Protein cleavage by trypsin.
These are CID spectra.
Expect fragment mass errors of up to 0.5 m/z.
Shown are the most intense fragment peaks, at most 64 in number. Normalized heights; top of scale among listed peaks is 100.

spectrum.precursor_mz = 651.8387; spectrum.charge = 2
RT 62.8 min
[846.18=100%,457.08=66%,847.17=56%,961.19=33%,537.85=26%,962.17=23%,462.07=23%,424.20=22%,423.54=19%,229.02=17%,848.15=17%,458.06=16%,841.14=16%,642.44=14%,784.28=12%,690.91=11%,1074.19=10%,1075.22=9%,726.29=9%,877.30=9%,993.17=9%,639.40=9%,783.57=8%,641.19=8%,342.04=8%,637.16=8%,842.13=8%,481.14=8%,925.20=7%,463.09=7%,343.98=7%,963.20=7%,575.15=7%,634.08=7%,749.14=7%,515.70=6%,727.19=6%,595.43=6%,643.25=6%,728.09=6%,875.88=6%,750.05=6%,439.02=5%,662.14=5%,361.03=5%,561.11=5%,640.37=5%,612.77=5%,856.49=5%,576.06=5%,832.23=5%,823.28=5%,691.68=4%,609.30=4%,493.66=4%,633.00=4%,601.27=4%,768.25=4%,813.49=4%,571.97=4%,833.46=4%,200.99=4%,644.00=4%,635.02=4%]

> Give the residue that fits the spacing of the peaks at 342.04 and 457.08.
They sit 115.04 apart, and that matches aspartate (D) (residue mass 115.03).

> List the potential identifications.
LDIDPSSITWR, probability 0.99

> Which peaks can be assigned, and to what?
a(2)+ 200.99 | b(2)+ 229.02 | b(3)+ 342.04 | y(2)-NH3+ 343.98 | y(2)+ 361.03 | y(7)++ 423.54 | b(4)-H2O+ 439.02 | b(4)+ 457.08 | b(4)+ isotope 458.06 | y(3)+ 462.07 | y(3)+ isotope 463.09 | y(8)++ 481.14 | y(9)++ 537.85 | y(4)+ 575.15 | b(6)+ 641.19 | prec-H2O++ 642.44 | y(5)+ 662.14 | y(6)+ 749.14 | b(8)-H2O+ 823.28 | b(8)+ 841.14 | b(8)+ isotope 842.13 | y(7)+ 846.18 | y(7)+ isotope 847.17 | y(8)+ 961.19 | y(8)+ isotope 962.17 | y(9)+ 1074.19

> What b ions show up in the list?
b2, b3, b4, b6 and b8.

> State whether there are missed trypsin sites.
There are none.

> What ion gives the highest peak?
At m/z 846.18 the ion is y(7)+, which denotes the last 7 residues (PSSITWR), charge 1+.

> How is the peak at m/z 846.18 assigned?
It is y(7)+ at m/z 846.18: the last 7 residues (PSSITWR), charge 1+.